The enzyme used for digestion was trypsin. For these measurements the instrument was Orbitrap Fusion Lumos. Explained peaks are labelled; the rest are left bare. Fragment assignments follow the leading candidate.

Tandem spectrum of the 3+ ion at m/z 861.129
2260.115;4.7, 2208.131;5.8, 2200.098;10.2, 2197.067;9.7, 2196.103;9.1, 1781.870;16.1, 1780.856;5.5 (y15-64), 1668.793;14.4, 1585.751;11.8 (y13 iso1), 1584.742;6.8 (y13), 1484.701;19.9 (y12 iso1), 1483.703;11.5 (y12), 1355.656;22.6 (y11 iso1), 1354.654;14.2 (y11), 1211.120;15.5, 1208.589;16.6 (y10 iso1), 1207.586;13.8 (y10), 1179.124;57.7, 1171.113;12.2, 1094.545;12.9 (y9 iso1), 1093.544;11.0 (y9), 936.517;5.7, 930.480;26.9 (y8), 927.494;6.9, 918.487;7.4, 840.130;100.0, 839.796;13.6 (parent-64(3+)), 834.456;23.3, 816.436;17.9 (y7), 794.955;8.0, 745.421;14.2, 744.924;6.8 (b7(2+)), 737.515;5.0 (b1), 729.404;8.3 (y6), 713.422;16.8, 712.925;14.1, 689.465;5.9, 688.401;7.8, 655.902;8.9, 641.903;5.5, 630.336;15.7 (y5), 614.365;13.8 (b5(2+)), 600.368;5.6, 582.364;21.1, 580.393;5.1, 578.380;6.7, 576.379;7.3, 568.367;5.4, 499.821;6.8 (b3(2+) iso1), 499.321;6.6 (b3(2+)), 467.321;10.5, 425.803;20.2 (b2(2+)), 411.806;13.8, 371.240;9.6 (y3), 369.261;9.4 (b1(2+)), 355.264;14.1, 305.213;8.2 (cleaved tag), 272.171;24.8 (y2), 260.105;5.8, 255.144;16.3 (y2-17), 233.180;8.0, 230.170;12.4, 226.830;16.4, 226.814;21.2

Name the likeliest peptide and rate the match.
{"(tmtpro)-K(tmtpro)LM(ox)TEFNYNSVMQVPR": 0.99}

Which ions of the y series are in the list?
y2, y3, y5, y6, y7, y8, y9, y10, y11, y12 and y13.

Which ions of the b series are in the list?
b1, b2, b3, b5 and b7.

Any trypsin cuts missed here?
1 missed: after K1.

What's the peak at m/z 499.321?
m/z 499.321 = b3(2+); the first 3 residues (KLM), charge 2+.